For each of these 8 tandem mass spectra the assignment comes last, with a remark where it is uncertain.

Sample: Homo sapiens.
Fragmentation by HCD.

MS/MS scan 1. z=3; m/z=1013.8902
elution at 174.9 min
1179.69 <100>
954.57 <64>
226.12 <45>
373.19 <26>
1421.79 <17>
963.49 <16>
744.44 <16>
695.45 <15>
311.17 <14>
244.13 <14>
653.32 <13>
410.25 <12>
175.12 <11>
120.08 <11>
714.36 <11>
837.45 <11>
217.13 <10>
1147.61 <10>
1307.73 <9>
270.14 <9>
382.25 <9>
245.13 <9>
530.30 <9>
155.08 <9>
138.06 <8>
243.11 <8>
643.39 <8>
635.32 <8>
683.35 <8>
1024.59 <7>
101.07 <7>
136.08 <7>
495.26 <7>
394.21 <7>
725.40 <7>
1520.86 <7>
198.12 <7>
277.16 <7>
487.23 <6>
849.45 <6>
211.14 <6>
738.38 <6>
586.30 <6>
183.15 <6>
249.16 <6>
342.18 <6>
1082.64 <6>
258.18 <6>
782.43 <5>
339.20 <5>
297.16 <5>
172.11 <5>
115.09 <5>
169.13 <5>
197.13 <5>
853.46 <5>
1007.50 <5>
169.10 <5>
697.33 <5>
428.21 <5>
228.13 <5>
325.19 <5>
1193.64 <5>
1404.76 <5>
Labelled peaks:
m/z 1179.69: y10
m/z 954.57: y8
m/z 226.12: QP internal
m/z 373.19: PFQ internal
m/z 1421.79: y12
m/z 744.44: y6
m/z 311.17: PVN internal
m/z 175.12: y1
m/z 120.08: imm. F
m/z 714.36: PFQVNQ internal
m/z 837.45: b10
m/z 217.13: PF-CO internal
m/z 1147.61: b13
m/z 1307.73: y11
m/z 270.14: PAT internal
m/z 245.13: PF internal
m/z 530.30: y4
m/z 155.08: PG internal
m/z 243.11: NQ internal
m/z 643.39: y5
m/z 683.35: PVNPFQ internal
m/z 101.07: imm. Q
m/z 495.26: PGAPAT internal
m/z 394.21: PGAPA internal
m/z 1520.86: y13
m/z 198.12: QP-CO internal
m/z 487.23: NPFQ internal
m/z 211.14: PL internal
m/z 586.30: PFQVN internal
m/z 183.15: PL-CO internal
m/z 342.18: QVN internal
m/z 1082.64: y9
m/z 339.20: b4
m/z 297.16: APGA internal
m/z 169.13: PV-CO internal
m/z 197.13: PV internal
m/z 169.10: AP internal
m/z 428.21: PATSA internal
m/z 228.13: QV internal
m/z 1404.76: y12-NH3
Top hit: LAPGAPATSAPVNPFQVNQPQPLTLNQLR
Chance of being right: 0.99
Lower-ranked matches: none in contention
Modified residues: none | Theoretical neutral mass: 3038.6302 Da | Matched intensity: 74% | Precursor neutral mass: 3038.649 Da

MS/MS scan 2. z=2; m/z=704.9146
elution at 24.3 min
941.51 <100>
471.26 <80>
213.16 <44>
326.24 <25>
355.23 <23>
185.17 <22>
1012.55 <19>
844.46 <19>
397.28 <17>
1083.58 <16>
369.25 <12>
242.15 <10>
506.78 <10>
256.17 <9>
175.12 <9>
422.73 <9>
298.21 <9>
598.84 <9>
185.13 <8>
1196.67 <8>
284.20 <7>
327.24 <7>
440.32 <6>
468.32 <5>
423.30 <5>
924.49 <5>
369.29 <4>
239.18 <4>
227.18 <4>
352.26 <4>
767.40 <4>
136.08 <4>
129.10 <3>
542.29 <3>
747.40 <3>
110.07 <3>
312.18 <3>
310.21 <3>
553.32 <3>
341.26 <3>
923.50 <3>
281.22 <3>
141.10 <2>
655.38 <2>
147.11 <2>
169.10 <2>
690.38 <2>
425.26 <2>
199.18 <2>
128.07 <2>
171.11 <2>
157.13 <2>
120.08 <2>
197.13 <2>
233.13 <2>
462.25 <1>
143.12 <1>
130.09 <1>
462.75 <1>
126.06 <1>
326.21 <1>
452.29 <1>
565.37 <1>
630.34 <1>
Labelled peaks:
m/z 941.51: y8
m/z 471.26: y8++
m/z 213.16: b2
m/z 326.24: b3
m/z 185.17: a2
m/z 1012.55: y9
m/z 844.46: y7
m/z 397.28: b4
m/z 1083.58: y10
m/z 369.25: LLAA internal
m/z 242.15: QL internal
m/z 506.78: y9++
m/z 256.17: LAA internal
m/z 175.12: y1
m/z 422.73: y7++
m/z 298.21: LLA internal
m/z 598.84: y11++
m/z 185.13: LA internal
m/z 1196.67: y11
m/z 440.32: a5
m/z 468.32: b5
m/z 924.49: y8-NH3
m/z 369.29: a4
m/z 227.18: LL internal
m/z 542.29: y10++
m/z 747.40: y6
m/z 110.07: imm. H
m/z 312.18: y2
m/z 553.32: y4
m/z 141.10: AP-CO internal
m/z 655.38: y12++
m/z 169.10: AP internal
m/z 690.38: y5
m/z 425.26: y3
m/z 199.18: LL-CO internal
m/z 157.13: LA-CO internal
m/z 462.75: y8-NH3++
m/z 565.37: b6
Top hit: VLLAAPPGHQLHR
Chance of being right: 0.99
Lower-ranked matches: none in contention
Modified residues: none | Theoretical neutral mass: 1407.8099 Da | Matched intensity: 84% | Precursor neutral mass: 1407.815 Da

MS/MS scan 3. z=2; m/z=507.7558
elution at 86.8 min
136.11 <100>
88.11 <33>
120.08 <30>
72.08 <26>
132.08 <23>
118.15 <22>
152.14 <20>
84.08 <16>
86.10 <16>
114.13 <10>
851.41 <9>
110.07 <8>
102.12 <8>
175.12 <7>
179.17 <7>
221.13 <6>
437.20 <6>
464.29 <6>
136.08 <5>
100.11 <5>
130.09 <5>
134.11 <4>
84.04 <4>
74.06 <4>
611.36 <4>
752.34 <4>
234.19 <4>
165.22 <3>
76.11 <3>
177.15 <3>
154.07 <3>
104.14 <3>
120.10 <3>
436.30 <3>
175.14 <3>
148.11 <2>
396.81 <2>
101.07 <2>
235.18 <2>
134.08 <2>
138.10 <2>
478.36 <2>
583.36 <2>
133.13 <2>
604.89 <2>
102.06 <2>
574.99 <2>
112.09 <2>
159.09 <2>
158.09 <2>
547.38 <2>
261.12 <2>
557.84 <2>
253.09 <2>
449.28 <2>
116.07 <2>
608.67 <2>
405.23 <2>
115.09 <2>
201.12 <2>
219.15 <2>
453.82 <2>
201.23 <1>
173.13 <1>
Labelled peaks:
m/z 120.08: imm. F
m/z 72.08: imm. V
m/z 175.12: y1
m/z 136.08: imm. Y
m/z 84.04: imm. E-H2O
m/z 102.06: imm. E
m/z 112.09: imm. R-NH3
m/z 158.09: y1-NH3
Top hit: YVVFAEMR
Chance of being right: 0.60
Lower-ranked matches: none in contention
Precursor neutral mass: 1013.497 Da

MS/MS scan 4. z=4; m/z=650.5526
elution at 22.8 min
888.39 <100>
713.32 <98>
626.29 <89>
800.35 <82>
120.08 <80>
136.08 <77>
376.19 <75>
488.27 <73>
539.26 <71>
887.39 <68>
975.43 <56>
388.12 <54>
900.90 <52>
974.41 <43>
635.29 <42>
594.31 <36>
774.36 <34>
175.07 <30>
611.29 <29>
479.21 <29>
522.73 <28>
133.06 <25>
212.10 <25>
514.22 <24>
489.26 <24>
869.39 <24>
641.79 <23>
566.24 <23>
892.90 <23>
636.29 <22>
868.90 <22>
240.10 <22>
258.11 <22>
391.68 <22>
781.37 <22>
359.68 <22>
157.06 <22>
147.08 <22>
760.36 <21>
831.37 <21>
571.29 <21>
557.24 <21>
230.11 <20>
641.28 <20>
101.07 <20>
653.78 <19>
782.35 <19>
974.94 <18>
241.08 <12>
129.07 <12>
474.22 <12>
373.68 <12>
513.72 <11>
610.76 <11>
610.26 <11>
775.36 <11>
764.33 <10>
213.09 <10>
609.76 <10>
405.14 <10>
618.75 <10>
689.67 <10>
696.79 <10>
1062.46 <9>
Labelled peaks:
m/z 713.32: y7
m/z 626.29: y6
m/z 800.35: y8
m/z 120.08: imm. F
m/z 136.08: imm. Y
m/z 376.19: y4
m/z 539.26: y5
m/z 887.39: y9
m/z 974.41: y10
m/z 359.68: b6-NH3++
m/z 101.07: a1
m/z 782.35: y8-H2O
Top hit: QYFAKPQNQGGYGVSSSSSSYGSGR
Chance of being right: 0.90
Lower-ranked matches: none in contention
Modified residues: none | Theoretical neutral mass: 2598.1735 Da | Matched intensity: 37% | Precursor neutral mass: 2598.181 Da

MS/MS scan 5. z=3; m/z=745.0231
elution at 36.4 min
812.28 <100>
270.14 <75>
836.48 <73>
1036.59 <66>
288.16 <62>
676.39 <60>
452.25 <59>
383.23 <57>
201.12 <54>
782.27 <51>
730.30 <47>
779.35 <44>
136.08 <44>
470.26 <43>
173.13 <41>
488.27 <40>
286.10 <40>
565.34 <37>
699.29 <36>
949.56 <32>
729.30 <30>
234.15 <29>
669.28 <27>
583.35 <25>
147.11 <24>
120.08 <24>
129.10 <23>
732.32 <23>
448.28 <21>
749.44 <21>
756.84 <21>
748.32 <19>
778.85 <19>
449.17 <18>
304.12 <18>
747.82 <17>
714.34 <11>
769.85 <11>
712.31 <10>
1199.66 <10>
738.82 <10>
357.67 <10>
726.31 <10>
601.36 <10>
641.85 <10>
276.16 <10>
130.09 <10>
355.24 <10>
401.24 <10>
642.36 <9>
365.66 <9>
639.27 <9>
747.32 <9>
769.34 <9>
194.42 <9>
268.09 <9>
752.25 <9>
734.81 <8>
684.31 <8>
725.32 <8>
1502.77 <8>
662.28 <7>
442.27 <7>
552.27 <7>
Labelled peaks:
m/z 270.14: SLS-H2O internal
m/z 836.48: y8
m/z 1036.59: y10
m/z 288.16: SLS internal
m/z 136.08: imm. Y
m/z 286.10: DST-H2O internal
m/z 949.56: y9
m/z 234.15: y2
m/z 147.11: y1
m/z 129.10: y1-H2O
m/z 448.28: y4
m/z 749.44: y7
m/z 304.12: DST internal
m/z 1199.66: y11
m/z 641.85: y12-H2O++
m/z 130.09: y1-NH3
m/z 1502.77: y14
Top hit: (ac)-TEQDSKDSTYSLSSTLTLSK
Chance of being right: 0.90
Lower-ranked matches: none in contention
Modified residues: acetylation on the N-terminus | Theoretical neutral mass: 2232.0645 Da | Matched intensity: 34% | Precursor neutral mass: 2232.047 Da

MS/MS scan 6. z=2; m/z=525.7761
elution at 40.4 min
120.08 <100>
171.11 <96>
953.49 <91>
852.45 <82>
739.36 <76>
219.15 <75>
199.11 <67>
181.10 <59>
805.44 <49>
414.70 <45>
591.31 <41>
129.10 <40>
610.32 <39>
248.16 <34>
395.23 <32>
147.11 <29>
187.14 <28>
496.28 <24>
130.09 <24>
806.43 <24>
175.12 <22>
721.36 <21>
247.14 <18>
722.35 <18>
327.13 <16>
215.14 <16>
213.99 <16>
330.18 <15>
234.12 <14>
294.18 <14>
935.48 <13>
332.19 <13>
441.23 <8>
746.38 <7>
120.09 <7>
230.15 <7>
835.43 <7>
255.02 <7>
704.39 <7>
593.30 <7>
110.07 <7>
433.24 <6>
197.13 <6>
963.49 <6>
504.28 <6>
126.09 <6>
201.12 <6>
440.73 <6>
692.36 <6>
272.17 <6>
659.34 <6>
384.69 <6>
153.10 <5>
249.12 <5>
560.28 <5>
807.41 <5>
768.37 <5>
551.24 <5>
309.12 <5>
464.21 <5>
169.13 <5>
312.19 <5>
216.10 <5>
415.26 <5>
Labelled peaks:
m/z 120.08: imm. F
m/z 171.11: a2
m/z 953.49: y8
m/z 852.45: y7
m/z 739.36: y6
m/z 199.11: b2
m/z 181.10: b2-H2O
m/z 129.10: y1-H2O
m/z 610.32: y5
m/z 248.16: y2
m/z 395.23: y3
m/z 147.11: y1
m/z 187.14: TI-CO internal
m/z 496.28: y4
m/z 130.09: y1-NH3
m/z 721.36: y6-H2O
m/z 215.14: TI internal
m/z 294.18: b3-H2O
m/z 935.48: y8-H2O
m/z 441.23: b4
m/z 230.15: y2-H2O
m/z 593.30: y5-NH3
m/z 197.13: TI-H2O internal
m/z 249.12: TF internal
m/z 464.21: NTFT internal
m/z 312.19: b3
m/z 216.10: NT internal
Top hit: PTIENTFTK
Chance of being right: 0.99
Lower-ranked matches: none in contention
Modified residues: none | Theoretical neutral mass: 1049.5393 Da | Matched intensity: 65% | Precursor neutral mass: 1049.538 Da

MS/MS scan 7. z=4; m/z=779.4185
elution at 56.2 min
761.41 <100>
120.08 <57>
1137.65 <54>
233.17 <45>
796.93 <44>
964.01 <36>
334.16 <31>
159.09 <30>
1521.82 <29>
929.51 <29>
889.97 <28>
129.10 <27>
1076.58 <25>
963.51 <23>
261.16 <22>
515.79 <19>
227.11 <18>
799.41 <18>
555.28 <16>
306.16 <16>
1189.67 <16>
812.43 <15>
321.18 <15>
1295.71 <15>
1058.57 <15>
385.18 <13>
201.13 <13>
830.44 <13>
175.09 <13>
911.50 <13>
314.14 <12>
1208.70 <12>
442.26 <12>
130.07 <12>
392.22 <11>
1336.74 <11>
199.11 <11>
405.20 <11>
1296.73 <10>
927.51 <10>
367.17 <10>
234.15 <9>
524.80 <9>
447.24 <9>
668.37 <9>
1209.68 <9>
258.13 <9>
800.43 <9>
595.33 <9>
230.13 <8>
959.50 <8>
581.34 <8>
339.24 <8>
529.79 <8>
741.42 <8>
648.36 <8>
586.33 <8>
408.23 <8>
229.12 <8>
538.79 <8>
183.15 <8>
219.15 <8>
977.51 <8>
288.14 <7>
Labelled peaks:
m/z 761.41: y14++
m/z 120.08: imm. F
m/z 1137.65: y10
m/z 233.17: FI-CO internal
m/z 796.93: y15++
m/z 964.01: y17++ iso1
m/z 334.16: FW internal
m/z 159.09: imm. W
m/z 1521.82: y14
m/z 929.51: b8
m/z 889.97: y16++
m/z 1076.58: b9
m/z 963.51: y17++
m/z 261.16: FI internal
m/z 227.11: PE internal
m/z 799.41: y7
m/z 306.16: FW-CO internal
m/z 812.43: b7-H2O
m/z 1295.71: y12
m/z 1058.57: b9-H2O
m/z 385.18: APES internal
m/z 201.13: DL-CO internal
m/z 830.44: b7
m/z 911.50: b8-H2O
m/z 314.14: PES internal
m/z 1208.70: y11
m/z 1336.74: b11
m/z 199.11: PE-CO internal
m/z 405.20: FWA internal
m/z 927.51: y8
m/z 447.24: IFW internal
m/z 258.13: WA internal
m/z 595.33: b10++
m/z 230.13: WA-CO internal
m/z 339.24: PLK internal
m/z 529.79: b9-H2O++
m/z 648.36: y12++
m/z 586.33: b10-H2O++
m/z 408.23: FIF internal
m/z 229.12: DL internal
m/z 538.79: b9++
Top hit: ESKKEDLVFIFWAPESAPLKSKMIYAS
Chance of being right: 0.90
Lower-ranked matches: none in contention
Modified residues: none | Theoretical neutral mass: 3113.6147 Da | Matched intensity: 77% | Precursor neutral mass: 3113.645 Da

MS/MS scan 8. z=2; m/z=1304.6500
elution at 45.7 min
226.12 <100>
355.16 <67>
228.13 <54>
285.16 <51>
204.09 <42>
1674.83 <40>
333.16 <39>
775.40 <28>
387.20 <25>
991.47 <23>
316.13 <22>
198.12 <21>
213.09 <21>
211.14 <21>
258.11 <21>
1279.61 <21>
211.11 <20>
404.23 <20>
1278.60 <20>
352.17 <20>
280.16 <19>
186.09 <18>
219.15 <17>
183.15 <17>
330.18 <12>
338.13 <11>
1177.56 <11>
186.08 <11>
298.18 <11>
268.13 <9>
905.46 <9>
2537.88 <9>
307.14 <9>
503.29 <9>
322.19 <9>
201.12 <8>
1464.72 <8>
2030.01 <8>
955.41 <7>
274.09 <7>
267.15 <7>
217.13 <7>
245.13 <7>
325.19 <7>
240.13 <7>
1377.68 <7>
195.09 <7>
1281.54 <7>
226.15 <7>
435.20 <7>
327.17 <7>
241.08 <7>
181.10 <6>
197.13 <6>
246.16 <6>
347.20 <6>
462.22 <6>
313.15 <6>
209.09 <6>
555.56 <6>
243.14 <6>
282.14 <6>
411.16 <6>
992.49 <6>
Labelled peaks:
m/z 355.16: PQE internal
m/z 228.13: b2
m/z 285.16: b3
m/z 1674.83: y16
m/z 333.16: QGF internal
m/z 775.40: y8
m/z 387.20: VTW internal
m/z 991.47: y10
m/z 211.11: b2-NH3
m/z 1278.60: y12
m/z 352.17: GFF internal
m/z 280.16: PLS-H2O internal
m/z 330.18: y3-NH3
m/z 1177.56: y11
m/z 298.18: PLS internal
m/z 268.13: b3-NH3
m/z 503.29: y5
m/z 1464.72: y14
m/z 267.15: b3-H2O
m/z 1377.68: y13
m/z 246.16: y2
m/z 347.20: y3
Top hit: VQGFFPQEPLSVTWSESGQGVTAR via the M+1 peak
Chance of being right: 0.90
Lower-ranked matches: none in contention
Modified residues: none | Theoretical neutral mass: 2606.2765 Da | Matched intensity: 47% | Precursor neutral mass: 2607.285 Da (M+1 peak)